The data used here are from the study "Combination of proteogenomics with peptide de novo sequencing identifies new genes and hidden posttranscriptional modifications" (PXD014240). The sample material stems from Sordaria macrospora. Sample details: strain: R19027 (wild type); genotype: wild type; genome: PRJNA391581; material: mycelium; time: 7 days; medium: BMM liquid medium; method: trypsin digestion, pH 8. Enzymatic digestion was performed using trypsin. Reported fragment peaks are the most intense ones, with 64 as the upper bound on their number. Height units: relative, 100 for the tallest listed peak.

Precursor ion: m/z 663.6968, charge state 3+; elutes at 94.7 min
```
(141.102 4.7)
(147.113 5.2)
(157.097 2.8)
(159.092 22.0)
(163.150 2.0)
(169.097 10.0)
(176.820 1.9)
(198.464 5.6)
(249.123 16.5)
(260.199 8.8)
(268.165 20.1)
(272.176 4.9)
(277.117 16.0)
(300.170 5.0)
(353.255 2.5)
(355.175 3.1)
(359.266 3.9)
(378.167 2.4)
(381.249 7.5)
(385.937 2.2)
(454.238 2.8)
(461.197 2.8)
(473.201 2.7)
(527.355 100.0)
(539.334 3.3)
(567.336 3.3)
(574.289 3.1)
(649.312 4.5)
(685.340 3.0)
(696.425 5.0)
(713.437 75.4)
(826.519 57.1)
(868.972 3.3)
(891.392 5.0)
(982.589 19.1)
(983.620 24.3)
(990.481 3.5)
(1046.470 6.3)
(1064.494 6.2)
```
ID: FETTLGSDGVGVLWPAVLK
Confidence: very strong
Alternatives: none found
Modified residues: none | Chemical formula: C93H145N21O27 | Monoisotopic mass: 1988.0619 Da | Intensity explained: 81% | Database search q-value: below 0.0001 | Organism: Sordaria macrospora | Measured neutral mass: 1988.069 Da | Residues whose order the peaks leave open: F1-E2, T4-G6, S7-G11, P15-A16
Matched peaks:
147.113  y1+
260.199  y2+
359.266  y3+
527.355  y5+
713.437  y6+
826.519  y7+
277.117  b2+
378.167  b3+
649.312  b6+
1064.494  b11+
574.289  b5-H2O+
1046.470  b11-H2O+
249.123  a2+
141.102  internal PA-CO
157.097  internal GV
169.097  internal PA
268.165  internal PAV
272.176  internal LW-CO
300.170  internal LW
355.175  internal WPA
381.249  internal PAVL
159.092  immonium W